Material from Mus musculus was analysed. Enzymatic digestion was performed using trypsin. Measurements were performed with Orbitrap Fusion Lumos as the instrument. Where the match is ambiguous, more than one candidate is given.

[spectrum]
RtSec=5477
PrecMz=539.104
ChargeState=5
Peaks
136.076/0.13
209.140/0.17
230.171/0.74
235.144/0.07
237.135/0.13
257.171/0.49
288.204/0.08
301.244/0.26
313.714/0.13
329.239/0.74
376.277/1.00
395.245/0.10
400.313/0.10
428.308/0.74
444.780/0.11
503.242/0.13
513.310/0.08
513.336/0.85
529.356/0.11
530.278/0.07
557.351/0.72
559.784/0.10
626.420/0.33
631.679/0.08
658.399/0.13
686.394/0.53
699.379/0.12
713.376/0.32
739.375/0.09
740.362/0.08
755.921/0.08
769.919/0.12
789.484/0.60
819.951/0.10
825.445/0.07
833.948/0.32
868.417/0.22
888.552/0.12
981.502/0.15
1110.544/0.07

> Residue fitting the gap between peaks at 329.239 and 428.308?
A difference of 99.069 is observed; it matches valine (V), residue mass 99.068.

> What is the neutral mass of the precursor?
That works out to 2690.484 Da: (m/z − 1.00728) × 5.

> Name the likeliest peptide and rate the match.
[TMT6plex]-VVEELEDRPELQHVYLHK[TMT6plex]
Probability: 99%

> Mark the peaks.
376.277 y1, 513.336 y2, 257.171 y2^2, 626.420 y3, 313.714 y3^2, 789.484 y4, 395.245 y4^2, 888.552 y5, 444.780 y5^2, 513.310 y6^2, 631.679 y13^3, 329.239 b1, 428.308 b2, 557.351 b3, 686.394 b4, 713.376 b10^2, 769.919 b11^2, 833.948 b12^2, 301.244 a1, 400.313 a2, 529.356 a3, 658.399 a4, 209.140 int(HV-CO), 237.135 int(HV), 136.076 immonium Y, 230.171 intact tag

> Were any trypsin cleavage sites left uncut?
No.